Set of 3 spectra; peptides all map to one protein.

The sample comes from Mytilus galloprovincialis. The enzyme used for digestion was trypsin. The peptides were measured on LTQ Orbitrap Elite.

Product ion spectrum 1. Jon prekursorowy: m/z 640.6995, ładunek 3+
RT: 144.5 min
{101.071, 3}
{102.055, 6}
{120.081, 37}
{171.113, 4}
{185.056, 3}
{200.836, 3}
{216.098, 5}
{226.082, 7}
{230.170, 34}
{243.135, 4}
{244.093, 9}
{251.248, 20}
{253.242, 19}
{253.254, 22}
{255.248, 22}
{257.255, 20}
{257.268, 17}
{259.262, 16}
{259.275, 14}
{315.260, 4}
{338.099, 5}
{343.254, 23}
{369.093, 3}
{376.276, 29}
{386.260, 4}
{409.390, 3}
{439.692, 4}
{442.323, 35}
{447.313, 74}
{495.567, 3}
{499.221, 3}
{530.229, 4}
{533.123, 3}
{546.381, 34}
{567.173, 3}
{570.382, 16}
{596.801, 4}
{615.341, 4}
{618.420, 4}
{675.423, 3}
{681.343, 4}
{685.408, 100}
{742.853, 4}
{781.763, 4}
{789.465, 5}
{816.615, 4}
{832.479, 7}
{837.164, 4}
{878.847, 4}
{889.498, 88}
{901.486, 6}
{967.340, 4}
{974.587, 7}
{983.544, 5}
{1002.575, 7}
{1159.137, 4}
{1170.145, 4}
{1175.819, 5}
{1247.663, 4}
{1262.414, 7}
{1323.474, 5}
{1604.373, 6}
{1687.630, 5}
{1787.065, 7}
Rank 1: (+229.16)-LVQDFGLENEVAK(+229.16) [high]
Interpreted peaks: 101.071 -> imm Q; 102.055 -> imm E; 120.081 -> imm F; 171.113 -> int(GL); 216.098 -> int(QD-CO); 230.170 -> intact tag; 243.135 -> int(LE); 244.093 -> int(QD); 315.260 -> a1; 343.254 -> b1; 376.276 -> y1; 442.323 -> b2; 447.313 -> y2; 546.381 -> y3; 570.382 -> b3; 675.423 -> y4; 685.408 -> b4; 789.465 -> y5; 832.479 -> b5; 889.498 -> b6; 901.486 -> y6-NH3; 974.587 -> a7; 1002.575 -> b7

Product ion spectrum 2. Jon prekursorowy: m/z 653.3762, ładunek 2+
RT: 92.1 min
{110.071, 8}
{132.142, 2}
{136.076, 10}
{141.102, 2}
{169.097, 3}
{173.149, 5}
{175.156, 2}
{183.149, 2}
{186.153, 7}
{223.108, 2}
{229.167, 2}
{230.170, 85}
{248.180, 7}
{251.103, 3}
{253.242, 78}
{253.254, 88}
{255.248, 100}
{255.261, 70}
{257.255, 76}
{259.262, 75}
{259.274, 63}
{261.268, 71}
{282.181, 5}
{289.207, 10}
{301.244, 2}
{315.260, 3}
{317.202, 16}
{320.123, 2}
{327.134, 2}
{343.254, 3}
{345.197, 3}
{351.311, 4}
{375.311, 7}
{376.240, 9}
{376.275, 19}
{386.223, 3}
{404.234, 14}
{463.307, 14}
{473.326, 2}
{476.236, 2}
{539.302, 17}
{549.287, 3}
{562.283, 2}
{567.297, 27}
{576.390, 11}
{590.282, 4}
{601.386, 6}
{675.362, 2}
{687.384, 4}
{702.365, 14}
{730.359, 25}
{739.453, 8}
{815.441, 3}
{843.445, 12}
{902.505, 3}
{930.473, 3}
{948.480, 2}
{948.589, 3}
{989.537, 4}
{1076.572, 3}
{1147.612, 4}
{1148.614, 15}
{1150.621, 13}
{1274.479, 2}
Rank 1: (+229.16)-SSYYLSK(+229.16) [high]
Interpreted peaks: 136.076 -> imm Y; 230.170 -> intact tag; 289.207 -> a1; 317.202 -> b1; 376.240 -> a2; 376.275 -> y1; 386.223 -> b2-H2O; 404.234 -> b2; 463.307 -> y2; 539.302 -> a3; 549.287 -> b3-H2O; 567.297 -> b3; 576.390 -> y3; 702.365 -> a4; 730.359 -> b4; 739.453 -> y4; 843.445 -> b5; 930.473 -> b6

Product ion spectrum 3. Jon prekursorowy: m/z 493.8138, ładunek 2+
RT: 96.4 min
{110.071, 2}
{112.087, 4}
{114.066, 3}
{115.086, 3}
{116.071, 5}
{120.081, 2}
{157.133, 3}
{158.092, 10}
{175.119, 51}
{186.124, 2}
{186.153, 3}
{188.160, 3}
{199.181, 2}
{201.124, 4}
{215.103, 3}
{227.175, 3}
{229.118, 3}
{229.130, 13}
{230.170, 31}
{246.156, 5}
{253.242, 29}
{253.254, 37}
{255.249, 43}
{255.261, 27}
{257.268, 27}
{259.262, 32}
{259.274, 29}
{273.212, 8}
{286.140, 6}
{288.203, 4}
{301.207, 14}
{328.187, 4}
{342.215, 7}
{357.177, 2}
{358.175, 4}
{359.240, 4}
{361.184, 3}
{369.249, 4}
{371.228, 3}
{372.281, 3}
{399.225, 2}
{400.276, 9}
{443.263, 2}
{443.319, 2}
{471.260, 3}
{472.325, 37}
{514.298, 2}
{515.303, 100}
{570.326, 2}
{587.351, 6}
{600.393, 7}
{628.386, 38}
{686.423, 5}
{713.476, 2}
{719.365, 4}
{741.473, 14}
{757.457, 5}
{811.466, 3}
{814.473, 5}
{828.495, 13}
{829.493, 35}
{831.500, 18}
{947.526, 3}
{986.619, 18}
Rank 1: (+229.16)-AVDILAR [high]
Interpreted peaks: 112.087 -> imm R-NH3; 158.092 -> y1-NH3; 175.119 -> y1; 199.181 -> int(IL-CO); 201.124 -> int(DI-CO); 215.103 -> int(VD); 227.175 -> int(IL); 229.118 -> int(DI); 229.130 -> y2-NH3; 230.170 -> intact tag; 246.156 -> y2; 273.212 -> a1; 301.207 -> b1; 328.187 -> int(VDI); 342.215 -> y3-NH3; 359.240 -> y3; 372.281 -> a2; 400.276 -> b2; 472.325 -> y4; 515.303 -> b3; 570.326 -> y5-NH3; 587.351 -> y5; 600.393 -> a4; 628.386 -> b4; 686.423 -> y6; 713.476 -> a5; 741.473 -> b5; 986.619 -> prec

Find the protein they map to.
Glycerol-3-phosphate dehydrogenase (MGAL_10B063927, A0A8B6FJG6).

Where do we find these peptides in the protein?
SSYYLSK (292-298), LVQDFGLENEVAK (584-596), AVDILAR (649-655).

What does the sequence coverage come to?
The coverage comes to 27 of 822 residues, or 3%.